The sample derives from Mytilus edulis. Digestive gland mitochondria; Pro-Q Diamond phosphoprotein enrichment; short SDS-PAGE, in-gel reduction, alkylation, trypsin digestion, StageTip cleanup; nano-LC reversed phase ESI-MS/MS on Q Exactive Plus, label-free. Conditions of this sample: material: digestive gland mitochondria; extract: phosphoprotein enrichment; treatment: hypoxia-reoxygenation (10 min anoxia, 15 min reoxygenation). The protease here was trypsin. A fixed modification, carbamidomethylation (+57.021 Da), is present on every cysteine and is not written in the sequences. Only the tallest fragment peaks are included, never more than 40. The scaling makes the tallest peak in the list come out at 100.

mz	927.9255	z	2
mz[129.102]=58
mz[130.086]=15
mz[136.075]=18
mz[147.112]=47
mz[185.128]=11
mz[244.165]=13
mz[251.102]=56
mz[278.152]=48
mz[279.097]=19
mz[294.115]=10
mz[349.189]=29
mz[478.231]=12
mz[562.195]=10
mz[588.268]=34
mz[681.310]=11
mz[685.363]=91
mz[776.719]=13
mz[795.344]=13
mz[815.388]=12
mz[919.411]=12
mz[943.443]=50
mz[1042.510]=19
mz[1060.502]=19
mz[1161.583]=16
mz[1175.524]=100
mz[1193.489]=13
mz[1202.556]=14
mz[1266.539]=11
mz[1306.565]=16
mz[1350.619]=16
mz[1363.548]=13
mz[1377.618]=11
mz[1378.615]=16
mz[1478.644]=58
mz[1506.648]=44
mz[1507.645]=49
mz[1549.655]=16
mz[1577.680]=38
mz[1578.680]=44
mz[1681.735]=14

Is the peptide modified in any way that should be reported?
Modifications to report: none.

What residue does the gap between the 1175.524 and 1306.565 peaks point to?
Here the gap is 131.041, a match for methionine (M) with its residue mass of 131.040.

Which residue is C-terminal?
Lysine, i.e. K.

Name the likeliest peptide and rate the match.
IAEQAERFDDMAEAMK
P(correct): 0.99

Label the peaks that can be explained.
y1 147.112
y2 278.152
y3 349.189
y4 478.231
b2 185.128
b9 1060.502
b10 1175.524
b10++ 588.268
b11 1306.565
b13 1506.648
b14 1577.680
y1-H2O 129.102
y1-NH3 130.086
a13 1478.644
precursor-NH3++ 919.411
b13 M+1 1507.645
b14 M+1 1578.680

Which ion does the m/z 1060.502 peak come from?
m/z 1060.502 corresponds to b9, i.e. the first 9 residues (IAEQAERFD), charge 1+.

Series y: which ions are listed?
y1, y2, y3 and y4.